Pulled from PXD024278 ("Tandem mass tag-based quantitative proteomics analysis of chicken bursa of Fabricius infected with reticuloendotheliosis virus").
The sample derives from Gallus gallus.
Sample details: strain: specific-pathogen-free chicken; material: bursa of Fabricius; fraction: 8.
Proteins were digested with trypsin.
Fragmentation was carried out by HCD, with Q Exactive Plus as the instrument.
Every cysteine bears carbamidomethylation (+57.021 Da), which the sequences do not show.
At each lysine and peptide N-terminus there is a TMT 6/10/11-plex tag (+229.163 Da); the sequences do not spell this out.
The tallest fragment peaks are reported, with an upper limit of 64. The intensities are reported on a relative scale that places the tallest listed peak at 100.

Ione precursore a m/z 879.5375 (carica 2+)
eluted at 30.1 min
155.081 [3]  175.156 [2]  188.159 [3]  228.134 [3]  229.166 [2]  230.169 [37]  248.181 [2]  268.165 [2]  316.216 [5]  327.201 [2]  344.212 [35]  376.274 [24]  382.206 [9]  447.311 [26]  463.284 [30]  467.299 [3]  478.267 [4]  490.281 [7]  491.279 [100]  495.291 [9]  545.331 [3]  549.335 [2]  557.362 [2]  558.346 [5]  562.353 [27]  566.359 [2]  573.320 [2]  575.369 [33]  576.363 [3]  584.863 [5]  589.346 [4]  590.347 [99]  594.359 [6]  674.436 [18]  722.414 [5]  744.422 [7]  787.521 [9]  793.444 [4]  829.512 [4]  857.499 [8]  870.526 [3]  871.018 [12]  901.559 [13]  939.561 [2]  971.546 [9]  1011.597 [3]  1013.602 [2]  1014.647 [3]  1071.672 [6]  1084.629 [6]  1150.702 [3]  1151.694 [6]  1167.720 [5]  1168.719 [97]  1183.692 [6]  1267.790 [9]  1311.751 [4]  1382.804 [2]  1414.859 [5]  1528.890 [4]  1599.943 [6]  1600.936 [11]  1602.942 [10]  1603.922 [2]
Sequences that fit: {"NFVPGINLVQAK": 0.99}
Modifications: only the fixed ones | Chemical formula: C76[13C]8H138N18[15N]2O20 | Monoisotopic mass: 1757.0605 Da | Share of listed intensity explained: 88% | Bonds covered: 11 of 11 | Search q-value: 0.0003 | From protein: Large ribosomal subunit protein bL12m (MRPL12, A0A8V1ALS2) | Precursor neutral mass: 1757.060 Da | Order not shown by the fragments: none
Peaks accounted for:
ion	m/z
int. PG	155.08
int. IN	228.13
intact tag	230.17
int. PGI	268.17
a1	316.22
int. NLV	327.20
b1	344.21
y1	376.27
int. PGIN	382.21
y2	447.31
a2	463.28
b2	491.28
int. PGINL	495.29
y3-H2O	557.36
y3-NH3	558.35
a3	562.35
b3-NH3	573.32
y3	575.37
y9^2	584.86
b3	590.35
int. PGINLV	594.36
y4	674.44
b5	744.42
y5	787.52
a6	829.51
b6	857.50
p-H2O^2	870.53
p-NH3^2	871.02
y6	901.56
b7	971.55
y7	1014.65
y8	1071.67
b8	1084.63
y9-NH3	1151.69
y9	1168.72
b9	1183.69
y10	1267.79
b10	1311.75
b11	1382.80
y11	1414.86